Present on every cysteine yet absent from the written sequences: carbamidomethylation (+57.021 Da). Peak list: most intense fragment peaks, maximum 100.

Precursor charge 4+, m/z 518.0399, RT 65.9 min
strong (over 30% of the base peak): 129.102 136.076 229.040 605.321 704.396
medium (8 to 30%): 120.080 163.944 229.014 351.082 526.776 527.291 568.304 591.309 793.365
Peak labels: 120.080 = immonium F | 526.776 = b9(2+) | 568.304 = b10-18(2+) | 591.309 = b5 | 605.321 = y5 | 704.396 = y6
Leading candidate: KFLSDPQVHTVLVERSTL
Assignment confidence: low, 60%
Alternatives: none

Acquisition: The sample was prepared from Homo sapiens. Experimental condition: material: frontal cortex; clinical group: Alzheimer's disease. Proteolysis was carried out with Lys-N. Spectra from Orbitrap Eclipse, fragmentation method HCD.